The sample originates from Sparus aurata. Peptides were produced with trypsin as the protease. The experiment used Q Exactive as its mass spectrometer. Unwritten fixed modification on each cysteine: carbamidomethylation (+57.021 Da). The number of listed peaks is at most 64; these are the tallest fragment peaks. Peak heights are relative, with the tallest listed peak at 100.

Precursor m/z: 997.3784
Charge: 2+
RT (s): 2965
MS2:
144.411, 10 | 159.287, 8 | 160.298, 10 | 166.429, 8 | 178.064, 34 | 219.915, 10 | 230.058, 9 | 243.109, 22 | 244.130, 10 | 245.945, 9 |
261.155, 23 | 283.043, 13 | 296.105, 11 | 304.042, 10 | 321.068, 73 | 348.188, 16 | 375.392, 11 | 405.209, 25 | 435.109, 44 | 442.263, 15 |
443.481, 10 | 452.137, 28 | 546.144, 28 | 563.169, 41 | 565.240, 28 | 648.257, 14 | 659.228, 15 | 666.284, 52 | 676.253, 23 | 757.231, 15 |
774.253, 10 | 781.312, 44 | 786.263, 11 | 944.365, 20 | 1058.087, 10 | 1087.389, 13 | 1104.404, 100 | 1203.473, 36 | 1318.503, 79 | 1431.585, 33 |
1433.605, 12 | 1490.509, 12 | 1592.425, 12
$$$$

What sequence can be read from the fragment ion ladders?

A neutral mass of 1992.742 Da follows from the precursor at m/z 997.3784 with charge 2+.

Reading from the C-terminal end, the y series starts at water plus a proton (19.018):
y2 261.155: +242.137 = maybe E + L/I, or K + N; order not shown
y3 348.188: +87.033 = S
y4 405.209: +57.021 = G
y5 565.240: +160.031 = C(+57.02)
y6 666.284: +101.044 = T
y7 781.312: +115.028 = D
y9 1104.404: +323.092 = maybe C(+57.02) + Y; order not shown
y10 1203.473: +99.069 = V
y11 1318.503: +115.030 = D
y12 1431.585: +113.082 = L/I
Between the last y ion and the whole peptide (MH+): 562.16 = an unassigned stretch

The b ions, taken from the N-terminus, build up from a proton (1.007):
b2 321.068: +320.061 = possibly C(+57.02) + C(+57.02)
b3 435.109: +114.041 = N
b4 563.169: +128.060 = Q
b5 676.253: +113.084 = L/I

From these steps alone: [320.061]NQLDV[323.092]DTCGS[242.137]. Mass does not tell L from I, so L stands for either.

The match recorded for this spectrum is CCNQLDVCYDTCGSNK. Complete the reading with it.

C(+57.02)C(+57.02) weighs 320.061, for the gap of 320.061.
C(+57.02)Y weighs 323.094, for the gap of 323.092.
NK weighs 242.138, for the gap of 242.137.
The whole peptide comes to 1992.743 Da, against 1992.742 measured.

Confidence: 99%
Peak assignments: 261.155 -> y2 +NK, 348.188 -> y3 +S, 405.209 -> y4 +G, 565.240 -> y5 +C, 666.284 -> y6 +T, 781.312 -> y7 +D, 1104.404 -> y9 +CY, 1203.473 -> y10 +V, 1318.503 -> y11 +D, 1431.585 -> y12 +L, 321.068 -> b2 +CC, 435.109 -> b3 +N, 563.169 -> b4 +Q, 676.253 -> b5 +L, 244.130 -> y2-NH3, 1087.389 -> y9-NH3, 546.144 -> b4-NH3, 659.228 -> b5-NH3, 774.253 -> b6-NH3, 648.257 -> a5, 243.109 -> int(NQ)